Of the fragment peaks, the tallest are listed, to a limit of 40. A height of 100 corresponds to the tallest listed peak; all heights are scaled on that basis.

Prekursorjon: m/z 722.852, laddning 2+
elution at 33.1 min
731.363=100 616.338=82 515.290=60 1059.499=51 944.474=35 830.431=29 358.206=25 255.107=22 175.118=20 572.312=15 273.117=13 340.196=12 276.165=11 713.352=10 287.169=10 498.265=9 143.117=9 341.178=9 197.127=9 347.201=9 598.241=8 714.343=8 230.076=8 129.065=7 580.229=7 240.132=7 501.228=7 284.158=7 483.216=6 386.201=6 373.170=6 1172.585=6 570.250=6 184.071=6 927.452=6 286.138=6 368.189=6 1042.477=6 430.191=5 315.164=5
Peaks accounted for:
* 129.065 = b2
* 175.118 = y1
* 230.076 = internal DN
* 240.132 = internal PAA
* 255.107 = b4-H2O
* 273.117 = b4
* 276.165 = y2
* 286.138 = internal GLD
* 315.164 = internal GSGL
* 341.178 = internal TPAA
* 347.201 = y3
* 358.206 = a5
* 368.189 = b5-H2O
* 373.170 = internal SGLD
* 386.201 = b5
* 430.191 = internal NVDT
* 483.216 = b6-H2O
* 498.265 = y5-NH3
* 501.228 = b6
* 515.290 = y5
* 598.241 = b7-NH3
* 616.338 = y6
* 713.352 = y7-H2O
* 714.343 = b8
* 731.363 = y7
* 830.431 = y8
* 927.452 = y9-NH3
* 944.474 = y9
* 1042.477 = y10-NH3
* 1059.499 = y10
* 1172.585 = y11
Best candidate: AGSGLDNVDTPAATR
Assignment confidence: high, 99%
PTMs: none
Molecular formula: C58H97N19O24
Calculated monoisotopic mass: 1443.6954 Da
Cleavages seen: 11 of 14
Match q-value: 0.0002
Taxon: Nitrospira moscoviensis
Measured neutral mass: 1443.689 Da

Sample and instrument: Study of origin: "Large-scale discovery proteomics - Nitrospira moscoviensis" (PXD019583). Species sampled: Nitrospira moscoviensis. Experimental condition: run type: fraction series; strain: M-1; genome: NZ_CP011801.1; material: cells; medium: NOB mineral salts medium with nitrite; setting: membrane bioreactor, steady state; extract: soluble protein fraction, high pH reversed-phase fractionated; fraction: high pH fraction 2. Proteins were proteolysed with trypsin. Source instrument: Q Exactive.